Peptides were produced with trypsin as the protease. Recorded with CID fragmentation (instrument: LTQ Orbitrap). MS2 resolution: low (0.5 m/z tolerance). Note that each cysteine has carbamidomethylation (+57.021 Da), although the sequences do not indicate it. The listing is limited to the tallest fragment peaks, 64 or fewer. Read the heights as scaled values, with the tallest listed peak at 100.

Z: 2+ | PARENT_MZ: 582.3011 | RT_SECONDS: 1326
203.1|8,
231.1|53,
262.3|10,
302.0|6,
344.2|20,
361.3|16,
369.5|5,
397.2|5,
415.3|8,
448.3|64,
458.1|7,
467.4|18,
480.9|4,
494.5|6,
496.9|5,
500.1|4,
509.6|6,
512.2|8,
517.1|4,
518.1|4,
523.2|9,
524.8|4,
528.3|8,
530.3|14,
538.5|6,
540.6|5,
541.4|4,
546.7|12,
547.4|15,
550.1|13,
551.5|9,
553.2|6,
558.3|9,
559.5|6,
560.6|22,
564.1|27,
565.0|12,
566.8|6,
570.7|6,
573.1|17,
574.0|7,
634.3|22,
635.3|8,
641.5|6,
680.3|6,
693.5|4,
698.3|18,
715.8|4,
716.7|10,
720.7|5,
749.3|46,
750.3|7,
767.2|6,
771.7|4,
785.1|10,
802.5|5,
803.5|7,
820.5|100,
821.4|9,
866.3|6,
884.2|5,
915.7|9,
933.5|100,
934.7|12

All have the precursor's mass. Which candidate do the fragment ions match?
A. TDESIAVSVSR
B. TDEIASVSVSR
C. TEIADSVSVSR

Candidate C: TEIADSVSVSR. Matched ions (b and y): 7 for A, 8 for B and 15 for C.

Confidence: confident, 99%
What each peak is: 820.5 = y8, 933.5 = y9, 448.3 = y4, 231.1 = b2, 749.3 = y7, 634.3 = y6, 344.2 = b3, 698.3 = b7-H2O, 467.4 = y9²⁺, 573.1 = parent-H2O²⁺, 361.3 = y3, 547.4 = y5, 530.3 = b5, 934.7 = y9 iso1, 262.3 = y2, 821.4 = y8 iso1, 512.2 = b5-H2O, 415.3 = b4, 635.3 = y6 iso1, 203.1 = a2, 750.3 = y7 iso1, 802.5 = y8-H2O, 397.2 = b4-H2O